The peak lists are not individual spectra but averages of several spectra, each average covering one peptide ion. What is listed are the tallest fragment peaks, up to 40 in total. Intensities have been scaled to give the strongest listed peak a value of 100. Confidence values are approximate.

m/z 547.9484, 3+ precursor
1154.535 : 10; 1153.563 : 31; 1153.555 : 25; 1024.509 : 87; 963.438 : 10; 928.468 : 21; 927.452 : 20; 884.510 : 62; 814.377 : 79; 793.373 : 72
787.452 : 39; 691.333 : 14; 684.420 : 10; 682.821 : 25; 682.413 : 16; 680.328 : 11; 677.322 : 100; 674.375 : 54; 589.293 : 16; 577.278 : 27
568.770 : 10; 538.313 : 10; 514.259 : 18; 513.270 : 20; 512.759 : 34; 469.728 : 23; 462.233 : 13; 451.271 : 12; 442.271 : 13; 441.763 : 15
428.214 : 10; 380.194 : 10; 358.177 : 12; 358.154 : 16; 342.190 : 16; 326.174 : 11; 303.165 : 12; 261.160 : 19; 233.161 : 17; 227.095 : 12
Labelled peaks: 677.322 [y5]; 814.377 [y6 +H]; 927.452 [y7 +I]; 1024.509 [y8 +P]; 512.759 [y8^2+]; 1153.555 [y9 +E]; 577.278 [y9^2+]; 691.333 [y11^2+ +EV]; 568.770 [y9-NH3^2+]; 682.821 [y11-NH3^2+]; 233.161 [a2]; 227.095 [internal-EP]; 358.154 [internal-EVE]; 928.468 [y7 isotope]
Match: FIEVEPIHEEMLR
Match confidence: 0.99
Mods: none
Explained intensity: 47%
Backbone bonds with an ion: 6 of 12

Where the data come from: organism=Zea mays. The experiment used CID for fragmentation.